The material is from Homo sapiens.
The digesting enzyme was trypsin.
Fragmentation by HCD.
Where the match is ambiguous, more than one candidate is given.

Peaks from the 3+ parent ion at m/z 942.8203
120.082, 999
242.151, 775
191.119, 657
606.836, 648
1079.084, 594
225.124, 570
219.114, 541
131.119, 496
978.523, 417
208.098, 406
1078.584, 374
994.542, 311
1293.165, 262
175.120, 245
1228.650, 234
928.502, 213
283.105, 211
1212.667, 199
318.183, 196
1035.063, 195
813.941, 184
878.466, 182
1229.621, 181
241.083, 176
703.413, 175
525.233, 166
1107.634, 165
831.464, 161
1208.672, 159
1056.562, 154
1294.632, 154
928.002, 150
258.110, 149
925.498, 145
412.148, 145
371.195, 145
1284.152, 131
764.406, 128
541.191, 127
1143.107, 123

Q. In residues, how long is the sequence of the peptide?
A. The peptide is 25 residues long.

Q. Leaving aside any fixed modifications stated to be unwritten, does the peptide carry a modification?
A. No, none to report.

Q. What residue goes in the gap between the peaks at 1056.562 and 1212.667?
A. The peaks are 156.105 apart, matching arginine (R) with residue mass 156.101.

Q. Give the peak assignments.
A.
120.082: Imm-F
175.120: y1
225.124: b2-NH3
242.151: b2
258.110: internal QE
371.195: b3
525.233: b5-NH3
606.836: y10++
764.406: y13++
813.941: y14++
878.466: y15++
925.498: y8-NH3
928.002: y16++
928.502: y16++ isotope
978.523: y17++
1035.063: y18++
1056.562: y9
1078.584: y19++
1079.084: y19++ isotope
1143.107: y20++
1212.667: y10
1228.650: y22++
1284.152: y23-H2O++
1293.165: y23++

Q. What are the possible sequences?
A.
  LQEGNESLTVEVSIDRNPPQLQGFR, confident, 99%

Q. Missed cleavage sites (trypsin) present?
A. Yes, 1: after R16.

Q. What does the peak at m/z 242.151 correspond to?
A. m/z 242.151 is labelled b2, which refers to the first 2 residues (LQ), charge 1+.

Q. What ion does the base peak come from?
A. m/z 120.082 = Imm-F; the immonium ion of phenylalanine.

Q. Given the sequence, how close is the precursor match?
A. The expected m/z is 942.8175, making the error +2.9 ppm.